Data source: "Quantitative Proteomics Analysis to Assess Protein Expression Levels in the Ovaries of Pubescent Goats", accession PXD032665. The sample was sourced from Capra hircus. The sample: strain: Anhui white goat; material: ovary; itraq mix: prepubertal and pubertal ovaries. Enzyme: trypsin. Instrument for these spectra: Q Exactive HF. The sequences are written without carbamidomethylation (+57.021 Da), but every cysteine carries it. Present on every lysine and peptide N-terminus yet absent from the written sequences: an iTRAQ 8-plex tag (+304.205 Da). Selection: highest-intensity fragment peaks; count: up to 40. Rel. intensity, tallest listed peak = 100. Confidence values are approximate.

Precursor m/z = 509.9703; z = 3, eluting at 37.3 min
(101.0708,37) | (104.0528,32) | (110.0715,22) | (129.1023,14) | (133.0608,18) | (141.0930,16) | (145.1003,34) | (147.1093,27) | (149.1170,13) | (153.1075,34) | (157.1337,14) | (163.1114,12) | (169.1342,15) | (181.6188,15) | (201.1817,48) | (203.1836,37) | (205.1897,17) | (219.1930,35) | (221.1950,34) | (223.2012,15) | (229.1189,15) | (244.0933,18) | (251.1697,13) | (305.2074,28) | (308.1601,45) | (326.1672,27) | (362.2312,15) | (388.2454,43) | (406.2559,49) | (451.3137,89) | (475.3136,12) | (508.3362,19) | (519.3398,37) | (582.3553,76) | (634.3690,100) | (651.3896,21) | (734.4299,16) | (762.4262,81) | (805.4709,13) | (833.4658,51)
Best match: TLDQAIMK (secure, 99%)
PTMs: only the fixed ones | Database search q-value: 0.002 | Observed mass: 1526.889 Da
Assigned peaks:
  101.0708 imm. Q
  104.0528 imm. M
  229.1189 internal LD
  244.0933 internal DQ
  406.2559 b1
  451.3137 y1
  519.3398 b2
  582.3553 y2
  634.3690 b3
  734.4299 a4
  762.4262 b4
  805.4709 a5
  833.4658 b5